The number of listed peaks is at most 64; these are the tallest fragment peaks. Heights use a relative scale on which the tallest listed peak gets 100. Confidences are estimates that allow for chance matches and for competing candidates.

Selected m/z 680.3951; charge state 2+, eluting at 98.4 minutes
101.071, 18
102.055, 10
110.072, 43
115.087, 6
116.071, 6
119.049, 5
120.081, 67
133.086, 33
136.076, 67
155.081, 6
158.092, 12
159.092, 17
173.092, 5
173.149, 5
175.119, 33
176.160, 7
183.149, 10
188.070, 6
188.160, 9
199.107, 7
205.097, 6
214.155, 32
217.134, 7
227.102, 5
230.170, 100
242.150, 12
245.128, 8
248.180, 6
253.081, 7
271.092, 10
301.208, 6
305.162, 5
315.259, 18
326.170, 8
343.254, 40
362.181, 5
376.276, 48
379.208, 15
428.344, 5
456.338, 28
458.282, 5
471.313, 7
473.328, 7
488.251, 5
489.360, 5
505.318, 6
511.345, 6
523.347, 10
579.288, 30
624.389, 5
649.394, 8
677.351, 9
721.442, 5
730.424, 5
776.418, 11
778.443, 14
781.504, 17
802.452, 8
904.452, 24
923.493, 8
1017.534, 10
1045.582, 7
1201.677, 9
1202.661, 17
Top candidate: (tmt)-LLPLDAEGFR
Estimated probability: 0.99
Elemental formula: C60[13C]4H103N14[15N]O17
Calculated mass: 1358.7761 Da
Share of listed intensity explained: 44%
Bond coverage: 5 of 9
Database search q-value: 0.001
Observed mass: 1358.776 Da
Annotated peaks: cleaved tag at 230.17, F immonium at 120.08, b1 at 343.25, y1 at 175.12, y5 at 579.29, b2 at 456.34, y8 at 904.45, a1 at 315.26, b5 at 781.50, y3 at 379.21, y1-NH3 at 158.09, E immonium at 102.06, y9 at 1017.53, PLD internal at 326.17, y2-NH3 at 305.16, a2 at 428.34, y3-NH3 at 362.18

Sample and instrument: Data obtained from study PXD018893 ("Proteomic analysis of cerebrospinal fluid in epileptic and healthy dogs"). Derived from Canis lupus familiaris. Digestion was done with trypsin. Instrument | Q Exactive Plus.